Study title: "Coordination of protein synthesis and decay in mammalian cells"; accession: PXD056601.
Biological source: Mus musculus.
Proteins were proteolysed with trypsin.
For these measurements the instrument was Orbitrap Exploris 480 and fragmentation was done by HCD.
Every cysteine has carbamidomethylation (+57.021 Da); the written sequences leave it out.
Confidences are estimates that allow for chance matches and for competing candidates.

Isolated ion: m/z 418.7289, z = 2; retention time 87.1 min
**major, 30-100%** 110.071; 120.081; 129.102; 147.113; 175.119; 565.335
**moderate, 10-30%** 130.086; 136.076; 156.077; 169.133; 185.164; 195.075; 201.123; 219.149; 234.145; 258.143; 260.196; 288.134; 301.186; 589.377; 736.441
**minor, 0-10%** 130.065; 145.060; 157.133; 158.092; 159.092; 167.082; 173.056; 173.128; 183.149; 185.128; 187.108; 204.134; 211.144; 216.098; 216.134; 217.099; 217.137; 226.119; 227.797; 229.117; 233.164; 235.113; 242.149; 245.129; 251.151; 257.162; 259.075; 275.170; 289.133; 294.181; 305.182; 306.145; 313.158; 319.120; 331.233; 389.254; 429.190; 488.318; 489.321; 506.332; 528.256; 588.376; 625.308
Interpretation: DGVFSALK (98%)
Elemental formula: C38H61N9O12
Theoretical neutral mass: 835.4440 Da
Explained intensity: 37%
Bond coverage: 5 of 7
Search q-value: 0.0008
Protein's organism: Mus musculus
Order not fixed by the main ion series: D1-G2, F4-S5
What each peak is: 120.08 (imm(F)); 129.10 (y1-H2O); 130.09 (y1-NH3); 145.06 (a2); 147.11 (y1); 173.06 (b2); 201.12 (y4-NH3++); 260.20 (y2); 288.13 (internal-FSA-H2O); 306.15 (internal-FSA); 331.23 (y3); 565.34 (y5)